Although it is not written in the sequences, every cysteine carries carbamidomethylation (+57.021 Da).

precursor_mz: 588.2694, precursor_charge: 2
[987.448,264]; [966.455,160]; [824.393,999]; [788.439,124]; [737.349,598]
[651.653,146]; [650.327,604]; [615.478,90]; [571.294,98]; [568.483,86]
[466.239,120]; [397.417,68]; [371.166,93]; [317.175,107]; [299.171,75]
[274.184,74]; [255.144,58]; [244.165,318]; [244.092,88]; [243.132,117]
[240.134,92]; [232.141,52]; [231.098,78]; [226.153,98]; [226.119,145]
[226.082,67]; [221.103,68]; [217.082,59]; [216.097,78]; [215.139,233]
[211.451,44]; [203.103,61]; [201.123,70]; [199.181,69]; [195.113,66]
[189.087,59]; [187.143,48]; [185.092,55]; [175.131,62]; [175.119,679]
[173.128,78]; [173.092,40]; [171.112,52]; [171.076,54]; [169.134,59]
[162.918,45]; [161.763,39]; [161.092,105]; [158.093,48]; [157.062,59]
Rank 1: TSYSSPSSGFR [very high, 99%]
Modifications: none
Formula: C50H74N14O19
Calculated monoisotopic mass: 1174.5255 Da
Bond coverage: 6 of 10
Order not shown by the fragments: T1-S2, P6-S7, S8-F10
Fragment ions: 158.09 -> y1-17, 161.09 -> a2, 171.08 -> b2-18, 175.12 -> y1, 185.09 -> int. SP, 189.09 -> b2, 466.24 -> y4, 650.33 -> y6, 737.35 -> y7, 824.39 -> y8, 987.45 -> y9

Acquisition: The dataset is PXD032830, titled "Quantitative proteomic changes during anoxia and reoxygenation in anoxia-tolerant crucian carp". Experimental condition: organism: Carassius carassius. Enzymatic digestion was performed using trypsin. Spectra from Q Exactive.